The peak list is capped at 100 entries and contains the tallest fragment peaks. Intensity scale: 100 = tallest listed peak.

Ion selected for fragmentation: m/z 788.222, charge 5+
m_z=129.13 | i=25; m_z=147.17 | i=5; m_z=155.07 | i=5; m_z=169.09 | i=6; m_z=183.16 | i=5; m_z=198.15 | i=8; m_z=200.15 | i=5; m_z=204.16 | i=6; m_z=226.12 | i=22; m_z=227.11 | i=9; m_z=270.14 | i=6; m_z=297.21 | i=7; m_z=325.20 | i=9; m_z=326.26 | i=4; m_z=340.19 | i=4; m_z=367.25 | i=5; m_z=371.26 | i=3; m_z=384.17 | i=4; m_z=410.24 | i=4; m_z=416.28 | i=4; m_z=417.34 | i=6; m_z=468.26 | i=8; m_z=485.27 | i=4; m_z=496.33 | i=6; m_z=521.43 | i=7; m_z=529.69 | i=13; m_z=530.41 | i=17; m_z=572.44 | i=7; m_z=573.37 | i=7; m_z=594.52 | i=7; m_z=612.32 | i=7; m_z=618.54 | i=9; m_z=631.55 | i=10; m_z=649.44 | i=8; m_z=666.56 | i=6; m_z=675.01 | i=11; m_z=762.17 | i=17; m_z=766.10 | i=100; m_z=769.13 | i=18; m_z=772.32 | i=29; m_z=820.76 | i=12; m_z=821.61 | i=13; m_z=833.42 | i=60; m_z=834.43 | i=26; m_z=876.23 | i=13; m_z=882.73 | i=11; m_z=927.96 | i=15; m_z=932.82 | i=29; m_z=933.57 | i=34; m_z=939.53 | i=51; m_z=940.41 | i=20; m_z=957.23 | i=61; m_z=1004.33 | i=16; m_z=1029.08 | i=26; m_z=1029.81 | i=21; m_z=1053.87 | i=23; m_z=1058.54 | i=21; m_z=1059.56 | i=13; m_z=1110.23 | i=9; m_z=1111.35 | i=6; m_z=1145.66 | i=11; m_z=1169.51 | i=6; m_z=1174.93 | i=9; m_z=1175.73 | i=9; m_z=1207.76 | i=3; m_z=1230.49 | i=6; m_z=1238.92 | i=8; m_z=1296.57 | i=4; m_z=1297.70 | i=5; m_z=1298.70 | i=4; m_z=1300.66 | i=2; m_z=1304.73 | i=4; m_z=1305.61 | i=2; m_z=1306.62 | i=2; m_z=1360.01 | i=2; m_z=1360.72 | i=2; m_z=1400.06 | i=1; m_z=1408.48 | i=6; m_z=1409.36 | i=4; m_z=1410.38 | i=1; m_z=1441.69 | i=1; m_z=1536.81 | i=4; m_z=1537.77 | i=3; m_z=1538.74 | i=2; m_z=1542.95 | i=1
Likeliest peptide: IPGGLSEAKPATPEIQEIVDKVKPQLEEKTNETYGK [very strong, 99%]
Modifications: none; Molecular formula: C174H286N44O59; Theoretical neutral mass: 3936.0732 Da; Source protein: Cystatin-A (CSTA, P01040)
What each peak is: 129.13 y_1-H2O, 147.17 y_1, 183.16 a_2, 204.16 y_2, 297.21 a_4, 325.20 b_4, 367.25 y_3, 410.24 a_5, 468.26 y_4, 675.01 b_14(2+), 769.13 y_13(2+), 833.42 b_24(3+) or y_14(2+), 876.23 b_25(3+), 882.73 y_15(2+), 933.57 b_10-NH3 or y_24-H2O(3+), 939.53 y_24(3+), 957.23 b_27(3+) or b_19-H2O(2+), 1029.08 y_27(3+), 1053.87 y_18(2+), 1110.23 y_19(2+), 1174.93 y_20(2+), 1238.92 y_21(2+), 1304.73 b_25-H2O(2+), 1408.48 y_24(2+), 1536.81 y_13, 1537.77 y_13 13C

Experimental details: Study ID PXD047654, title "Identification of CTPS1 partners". The material is from Homo sapiens. The study asks which proteins associate with the CTP synthetase CTPS1. GFP-tagged CTPS1 or GFP alone was stably expressed in CTPS1-knockout HEK293T cells and pulled down with anti-GFP beads for interactor identification by LC-MS/MS, with four independent samples per bait. Sample details: strain: HEK293T; material: cells; extract: GFP-Trap immunoprecipitate, on-bead tryptic digest. Proteins were proteolysed with trypsin. Acquisition: HCD on Orbitrap Fusion. Fragment m/z values are accurate only to about 0.5.